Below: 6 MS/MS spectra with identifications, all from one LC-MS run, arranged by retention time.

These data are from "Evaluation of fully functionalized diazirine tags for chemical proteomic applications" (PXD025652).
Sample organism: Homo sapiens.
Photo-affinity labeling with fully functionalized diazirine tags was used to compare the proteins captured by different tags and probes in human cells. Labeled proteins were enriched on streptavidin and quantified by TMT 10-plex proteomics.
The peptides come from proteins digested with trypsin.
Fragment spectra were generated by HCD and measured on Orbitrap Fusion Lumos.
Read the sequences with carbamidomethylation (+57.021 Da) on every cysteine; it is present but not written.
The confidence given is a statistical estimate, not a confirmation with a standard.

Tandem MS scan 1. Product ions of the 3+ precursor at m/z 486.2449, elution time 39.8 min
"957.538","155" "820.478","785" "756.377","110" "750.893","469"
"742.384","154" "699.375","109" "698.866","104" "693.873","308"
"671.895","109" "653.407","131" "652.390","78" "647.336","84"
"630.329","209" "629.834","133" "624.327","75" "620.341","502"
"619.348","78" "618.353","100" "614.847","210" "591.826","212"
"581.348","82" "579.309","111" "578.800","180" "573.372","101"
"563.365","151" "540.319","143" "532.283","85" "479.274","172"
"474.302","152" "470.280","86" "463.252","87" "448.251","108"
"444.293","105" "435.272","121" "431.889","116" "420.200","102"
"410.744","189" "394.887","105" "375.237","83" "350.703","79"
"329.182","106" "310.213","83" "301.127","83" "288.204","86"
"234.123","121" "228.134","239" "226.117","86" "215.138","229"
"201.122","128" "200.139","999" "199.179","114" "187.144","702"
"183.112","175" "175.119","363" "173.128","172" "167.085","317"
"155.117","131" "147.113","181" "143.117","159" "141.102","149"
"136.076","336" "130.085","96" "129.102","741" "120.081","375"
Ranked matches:
1. YHSDDYIKFLR - high, 90%
Calculated monoisotopic mass: 1455.7147 Da | Error: -1.2 ppm | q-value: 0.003 | Taxon: Homo sapiens
Identified fragments:
"957.538","155"[?] "820.478","785"[?] "756.377","110"[?] "750.893","469"[?]
"742.384","154"[?] "699.375","109"[?] "698.866","104"[?] "693.873","308"[?]
"671.895","109"[?] "653.407","131"[?] "652.390","78"[?] "647.336","84"[y10^2]
"630.329","209"[?] "629.834","133"[?] "624.327","75"[?] "620.341","502"[?]
"619.348","78"[?] "618.353","100"[?] "614.847","210"[?] "591.826","212"[?]
"581.348","82"[?] "579.309","111"[?] "578.800","180"[y9^2] "573.372","101"[?]
"563.365","151"[y4] "540.319","143"[?] "532.283","85"[?] "479.274","172"[?]
"474.302","152"[?] "470.280","86"[?] "463.252","87"[?] "448.251","108"[?]
"444.293","105"[?] "435.272","121"[y3] "431.889","116"[y10^3] "420.200","102"[?]
"410.744","189"[?] "394.887","105"[?] "375.237","83"[?] "350.703","79"[?]
"329.182","106"[?] "310.213","83"[?] "301.127","83"[b2] "288.204","86"[y2]
"234.123","121"[?] "228.134","239"[?] "226.117","86"[?] "215.138","229"[?]
"201.122","128"[?] "200.139","999"[?] "199.179","114"[?] "187.144","702"[?]
"183.112","175"[?] "175.119","363"[y1] "173.128","172"[?] "167.085","317"[?]
"155.117","131"[?] "147.113","181"[?] "143.117","159"[?] "141.102","149"[?]
"136.076","336"[imm(Y)] "130.085","96"[?] "129.102","741"[?] "120.081","375"[imm(F)]
Apparently also in the isolation window: NITLNFGPQHPAAHGVLR (4+), giving b2 = 228.13, b3 = 329.18, y4 = 444.29, y5 = 581.35, y6 = 652.39, y8 = 820.48, y9 = 957.54

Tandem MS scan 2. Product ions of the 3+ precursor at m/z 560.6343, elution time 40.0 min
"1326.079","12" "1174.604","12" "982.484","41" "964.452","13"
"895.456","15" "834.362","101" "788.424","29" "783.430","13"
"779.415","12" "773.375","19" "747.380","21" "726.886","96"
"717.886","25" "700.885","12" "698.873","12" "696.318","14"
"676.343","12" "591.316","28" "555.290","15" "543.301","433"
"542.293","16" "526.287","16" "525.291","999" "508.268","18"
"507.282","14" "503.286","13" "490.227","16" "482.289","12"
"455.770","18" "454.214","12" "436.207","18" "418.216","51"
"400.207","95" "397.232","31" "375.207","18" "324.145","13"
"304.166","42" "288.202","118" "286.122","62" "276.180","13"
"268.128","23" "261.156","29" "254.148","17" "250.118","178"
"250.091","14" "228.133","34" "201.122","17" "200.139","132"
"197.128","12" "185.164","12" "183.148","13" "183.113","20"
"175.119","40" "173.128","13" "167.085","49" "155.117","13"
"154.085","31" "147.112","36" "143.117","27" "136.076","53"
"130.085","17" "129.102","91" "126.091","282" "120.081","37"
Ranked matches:
1. NLGTIAKSGTSEFLNK - high, 90%
Calculated monoisotopic mass: 1678.8890 Da | Error: -4.7 ppm | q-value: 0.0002 | Taxon: Homo sapiens
Identified fragments:
"1326.079","12"[?] "1174.604","12"[?] "982.484","41"[y9] "964.452","13"[?]
"895.456","15"[y8] "834.362","101"[?] "788.424","29"[?] "783.430","13"[y15^2]
"779.415","12"[?] "773.375","19"[?] "747.380","21"[?] "726.886","96"[y14^2]
"717.886","25"[y14-H2O^2] "700.885","12"[?] "698.873","12"[?] "696.318","14"[?]
"676.343","12"[?] "591.316","28"[y11^2] "555.290","15"[?] "543.301","433"[?]
"542.293","16"[?] "526.287","16"[?] "525.291","999"[?] "508.268","18"[?]
"507.282","14"[?] "503.286","13"[?] "490.227","16"[?] "482.289","12"[?]
"455.770","18"[?] "454.214","12"[?] "436.207","18"[?] "418.216","51"[?]
"400.207","95"[?] "397.232","31"[?] "375.207","18"[?] "324.145","13"[?]
"304.166","42"[?] "288.202","118"[?] "286.122","62"[?] "276.180","13"[?]
"268.128","23"[b3-NH3] "261.156","29"[y2] "254.148","17"[?] "250.118","178"[?]
"250.091","14"[?] "228.133","34"[b2] "201.122","17"[?] "200.139","132"[a2]
"197.128","12"[?] "185.164","12"[?] "183.148","13"[?] "183.113","20"[?]
"175.119","40"[?] "173.128","13"[?] "167.085","49"[?] "155.117","13"[?]
"154.085","31"[?] "147.112","36"[y1] "143.117","27"[?] "136.076","53"[?]
"130.085","17"[y1-NH3] "129.102","91"[y1-H2O] "126.091","282"[?] "120.081","37"[imm(F)]

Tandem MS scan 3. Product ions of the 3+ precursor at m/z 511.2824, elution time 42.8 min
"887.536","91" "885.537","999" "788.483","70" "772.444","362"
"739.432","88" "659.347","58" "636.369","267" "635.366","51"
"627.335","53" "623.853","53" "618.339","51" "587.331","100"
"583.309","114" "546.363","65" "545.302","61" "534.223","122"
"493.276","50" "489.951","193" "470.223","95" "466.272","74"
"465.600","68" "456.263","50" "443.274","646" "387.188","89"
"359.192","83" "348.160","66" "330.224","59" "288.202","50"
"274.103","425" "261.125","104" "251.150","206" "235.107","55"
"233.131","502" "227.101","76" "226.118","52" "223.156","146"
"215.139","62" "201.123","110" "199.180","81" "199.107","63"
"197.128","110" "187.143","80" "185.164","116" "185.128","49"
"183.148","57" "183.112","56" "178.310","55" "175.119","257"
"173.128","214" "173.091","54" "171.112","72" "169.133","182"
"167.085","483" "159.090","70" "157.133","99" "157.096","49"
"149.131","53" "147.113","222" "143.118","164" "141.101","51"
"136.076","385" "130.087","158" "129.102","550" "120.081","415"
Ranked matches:
1. M(ox)ISDAIPELKASIK - very high, 99%
Calculated monoisotopic mass: 1530.8327 Da | Error: -4.8 ppm | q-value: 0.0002 | Taxon: Homo sapiens
Identified fragments:
"887.536","91"[?] "885.537","999"[y8] "788.483","70"[y7] "772.444","362"[?]
"739.432","88"[?] "659.347","58"[?] "636.369","267"[y12^2] "635.366","51"[?]
"627.335","53"[?] "623.853","53"[?] "618.339","51"[?] "587.331","100"[?]
"583.309","114"[b6-CH4SO] "546.363","65"[y5] "545.302","61"[?] "534.223","122"[b5]
"493.276","50"[?] "489.951","193"[precursor-CH4SO^3] "470.223","95"[b5-CH4SO] "466.272","74"[?]
"465.600","68"[?] "456.263","50"[?] "443.274","646"[y8^2] "387.188","89"[int(ISDA)]
"359.192","83"[?] "348.160","66"[b3] "330.224","59"[y6^2] "288.202","50"[?]
"274.103","425"[int(SDA)] "261.125","104"[b2] "251.150","206"[?] "235.107","55"[?]
"233.131","502"[a2] "227.101","76"[?] "226.118","52"[?] "223.156","146"[?]
"215.139","62"[?] "201.123","110"[y4-NH3^2] "199.180","81"[?] "199.107","63"[?]
"197.128","110"[b2-CH4SO] "187.143","80"[?] "185.164","116"[?] "185.128","49"[?]
"183.148","57"[?] "183.112","56"[?] "178.310","55"[?] "175.119","257"[?]
"173.128","214"[?] "173.091","54"[?] "171.112","72"[?] "169.133","182"[?]
"167.085","483"[?] "159.090","70"[?] "157.133","99"[?] "157.096","49"[?]
"149.131","53"[?] "147.113","222"[y1] "143.118","164"[?] "141.101","51"[?]
"136.076","385"[?] "130.087","158"[y1-NH3] "129.102","550"[y1-H2O] "120.081","415"[?]

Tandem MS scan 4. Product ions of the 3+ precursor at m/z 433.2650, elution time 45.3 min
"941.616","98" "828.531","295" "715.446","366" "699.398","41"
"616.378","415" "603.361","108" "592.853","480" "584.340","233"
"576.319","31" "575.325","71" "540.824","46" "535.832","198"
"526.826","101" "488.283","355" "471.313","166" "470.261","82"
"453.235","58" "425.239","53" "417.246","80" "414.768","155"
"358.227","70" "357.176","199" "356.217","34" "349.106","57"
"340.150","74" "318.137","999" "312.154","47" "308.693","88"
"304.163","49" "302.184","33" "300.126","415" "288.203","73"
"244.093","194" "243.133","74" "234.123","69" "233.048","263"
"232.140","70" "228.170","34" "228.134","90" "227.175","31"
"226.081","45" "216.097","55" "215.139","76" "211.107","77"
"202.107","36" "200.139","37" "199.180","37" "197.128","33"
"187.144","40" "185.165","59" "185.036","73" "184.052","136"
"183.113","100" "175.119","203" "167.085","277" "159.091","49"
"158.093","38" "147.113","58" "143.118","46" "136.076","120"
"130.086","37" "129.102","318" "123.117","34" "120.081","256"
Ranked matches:
1. LNELLVKALER - very high, 99%
Calculated monoisotopic mass: 1296.7765 Da | Error: -2.6 ppm | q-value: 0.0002 | Taxon: Homo sapiens
Identified fragments:
"941.616","98"[y8] "828.531","295"[y7] "715.446","366"[y6] "699.398","41"[?]
"616.378","415"[y5] "603.361","108"[?] "592.853","480"[y10^2] "584.340","233"[y10-NH3^2]
"576.319","31"[?] "575.325","71"[?] "540.824","46"[?] "535.832","198"[y9^2]
"526.826","101"[y9-H2O^2] "488.283","355"[y4] "471.313","166"[y8^2] "470.261","82"[b4]
"453.235","58"[b4-NH3] "425.239","53"[?] "417.246","80"[y3] "414.768","155"[y7^2]
"358.227","70"[y6^2] "357.176","199"[b3] "356.217","34"[int(ELL)] "349.106","57"[?]
"340.150","74"[b3-NH3] "318.137","999"[?] "312.154","47"[?] "308.693","88"[y5^2]
"304.163","49"[y2] "302.184","33"[?] "300.126","415"[?] "288.203","73"[?]
"244.093","194"[int(NE)] "243.133","74"[int(EL)] "234.123","69"[?] "233.048","263"[?]
"232.140","70"[?] "228.170","34"[int(VK)] "228.134","90"[b2] "227.175","31"[int(LL)]
"226.081","45"[int(NE-H2O)] "216.097","55"[int(NE-CO)] "215.139","76"[int(EL-CO)] "211.107","77"[b2-NH3]
"202.107","36"[?] "200.139","37"[a2] "199.180","37"[int(LL-CO)] "197.128","33"[?]
"187.144","40"[?] "185.165","59"[?] "185.036","73"[?] "184.052","136"[?]
"183.113","100"[?] "175.119","203"[y1] "167.085","277"[?] "159.091","49"[?]
"158.093","38"[y1-NH3] "147.113","58"[?] "143.118","46"[?] "136.076","120"[?]
"130.086","37"[?] "129.102","318"[?] "123.117","34"[?] "120.081","256"[?]

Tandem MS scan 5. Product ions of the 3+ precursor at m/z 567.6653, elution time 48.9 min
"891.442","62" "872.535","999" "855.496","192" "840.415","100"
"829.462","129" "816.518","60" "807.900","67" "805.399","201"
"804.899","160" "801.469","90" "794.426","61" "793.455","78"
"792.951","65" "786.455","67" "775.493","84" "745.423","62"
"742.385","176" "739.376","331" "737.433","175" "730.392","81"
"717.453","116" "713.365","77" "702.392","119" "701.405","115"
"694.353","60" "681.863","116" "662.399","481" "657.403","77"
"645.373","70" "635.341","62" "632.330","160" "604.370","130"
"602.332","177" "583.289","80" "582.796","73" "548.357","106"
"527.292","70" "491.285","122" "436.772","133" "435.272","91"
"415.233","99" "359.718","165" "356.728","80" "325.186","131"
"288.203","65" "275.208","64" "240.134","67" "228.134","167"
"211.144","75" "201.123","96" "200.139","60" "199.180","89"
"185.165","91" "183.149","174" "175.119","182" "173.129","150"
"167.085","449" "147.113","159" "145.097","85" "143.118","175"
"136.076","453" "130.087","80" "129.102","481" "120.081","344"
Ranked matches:
1. VQKVM(ox)VQPINLIFR - very high, 99%
Calculated monoisotopic mass: 1699.9807 Da | Error: -3.9 ppm | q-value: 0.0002 | Taxon: Homo sapiens
Identified fragments:
"891.442","62"[?] "872.535","999"[y7] "855.496","192"[?] "840.415","100"[?]
"829.462","129"[b7] "816.518","60"[?] "807.900","67"[?] "805.399","201"[?]
"804.899","160"[?] "801.469","90"[y13^2] "794.426","61"[?] "793.455","78"[y13-NH3^2 13C]
"792.951","65"[y13-NH3^2] "786.455","67"[?] "775.493","84"[y6] "745.423","62"[?]
"742.385","176"[?] "739.376","331"[?] "737.433","175"[y12^2] "730.392","81"[?]
"717.453","116"[?] "713.365","77"[?] "702.392","119"[?] "701.405","115"[b6]
"694.353","60"[?] "681.863","116"[?] "662.399","481"[y5] "657.403","77"[?]
"645.373","70"[y5-NH3] "635.341","62"[?] "632.330","160"[?] "604.370","130"[?]
"602.332","177"[b5] "583.289","80"[?] "582.796","73"[?] "548.357","106"[y4]
"527.292","70"[?] "491.285","122"[?] "436.772","133"[y7^2] "435.272","91"[y3]
"415.233","99"[b7^2] "359.718","165"[?] "356.728","80"[?] "325.186","131"[int(VQP)]
"288.203","65"[?] "275.208","64"[?] "240.134","67"[?] "228.134","167"[b2]
"211.144","75"[?] "201.123","96"[?] "200.139","60"[a2] "199.180","89"[?]
"185.165","91"[?] "183.149","174"[?] "175.119","182"[y1] "173.129","150"[?]
"167.085","449"[?] "147.113","159"[?] "145.097","85"[?] "143.118","175"[?]
"136.076","453"[?] "130.087","80"[?] "129.102","481"[?] "120.081","344"[imm(F)]

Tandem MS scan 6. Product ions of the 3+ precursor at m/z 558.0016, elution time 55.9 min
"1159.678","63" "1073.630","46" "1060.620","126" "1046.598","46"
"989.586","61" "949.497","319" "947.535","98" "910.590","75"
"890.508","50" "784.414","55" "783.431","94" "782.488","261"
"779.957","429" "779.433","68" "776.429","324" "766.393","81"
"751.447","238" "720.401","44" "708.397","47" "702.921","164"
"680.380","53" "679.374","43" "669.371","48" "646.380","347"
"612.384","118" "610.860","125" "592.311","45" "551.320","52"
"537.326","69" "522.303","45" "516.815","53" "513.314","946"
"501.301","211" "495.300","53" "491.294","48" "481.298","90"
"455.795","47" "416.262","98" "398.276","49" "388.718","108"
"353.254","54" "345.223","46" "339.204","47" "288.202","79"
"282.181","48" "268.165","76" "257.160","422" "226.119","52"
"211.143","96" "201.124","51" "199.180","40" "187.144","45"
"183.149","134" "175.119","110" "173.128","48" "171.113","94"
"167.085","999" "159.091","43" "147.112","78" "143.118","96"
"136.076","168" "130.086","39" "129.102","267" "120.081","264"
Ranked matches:
1. LGPLAFYKGLVPAGIR - very high, 99%
Calculated monoisotopic mass: 1670.9872 Da | Error: -2.5 ppm | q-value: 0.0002 | Taxon: Homo sapiens
Identified fragments:
"1159.678","63"[b11] "1073.630","46"[?] "1060.620","126"[b10] "1046.598","46"[?]
"989.586","61"[?] "949.497","319"[?] "947.535","98"[b9] "910.590","75"[y9]
"890.508","50"[b8] "784.414","55"[?] "783.431","94"[?] "782.488","261"[y8]
"779.957","429"[y15^2] "779.433","68"[?] "776.429","324"[?] "766.393","81"[?]
"751.447","238"[y14^2] "720.401","44"[?] "708.397","47"[?] "702.921","164"[y13^2]
"680.380","53"[?] "679.374","43"[?] "669.371","48"[?] "646.380","347"[y12^2]
"612.384","118"[y6] "610.860","125"[y11^2] "592.311","45"[int(PLAFY)] "551.320","52"[?]
"537.326","69"[y10^2] "522.303","45"[b10-NH3^2] "516.815","53"[?] "513.314","946"[y5]
"501.301","211"[y14^3] "495.300","53"[?] "491.294","48"[?] "481.298","90"[?]
"455.795","47"[y9^2] "416.262","98"[y4] "398.276","49"[int(KGLV)] "388.718","108"[?]
"353.254","54"[?] "345.223","46"[y3] "339.204","47"[int(GPLA)] "288.202","79"[y2]
"282.181","48"[int(PLA)] "268.165","76"[b3] "257.160","422"[y5^2] "226.119","52"[int(PAG)]
"211.143","96"[int(PL)] "201.124","51"[?] "199.180","40"[?] "187.144","45"[?]
"183.149","134"[int(PL-CO)] "175.119","110"[y1] "173.128","48"[?] "171.113","94"[b2]
"167.085","999"[?] "159.091","43"[?] "147.112","78"[?] "143.118","96"[a2]
"136.076","168"[imm(Y)] "130.086","39"[?] "129.102","267"[?] "120.081","264"[imm(F)]